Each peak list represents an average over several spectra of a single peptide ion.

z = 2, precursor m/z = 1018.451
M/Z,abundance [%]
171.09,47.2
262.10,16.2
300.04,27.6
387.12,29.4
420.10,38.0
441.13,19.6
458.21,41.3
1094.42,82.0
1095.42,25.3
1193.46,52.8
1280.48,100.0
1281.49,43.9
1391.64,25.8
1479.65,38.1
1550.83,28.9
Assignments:
- 262.10: y(2) +DK
- 420.10: y(4) +SA
- 1094.42: y(10)
- 1193.46: y(11) +V
- 1280.48: y(12) +S
- 1479.65: y(14) +AQ
- 1550.83: y(15) +A
- 171.09: b(2) +AV
- 300.04: b(3) +E
- 1391.64: y(13)-17
- 458.21: a(5)
- 1095.42: y(10) M+1
- 1281.49: y(12) M+1
Interpretation: AVEGEAAQSVEEEEGTSADK [90%]
PTMs: none; Chemical formula: C81H130N22O39; Intensity explained: 92%; Stretches of unproven order: A1-V2, G4-E5, A7-Q8, E11-T16, S17-A18, D19-K20

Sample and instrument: Sample origin: Zea mays. Acquired with HCD fragmentation. Fragment masses are of low resolution, good to about 0.5 m/z.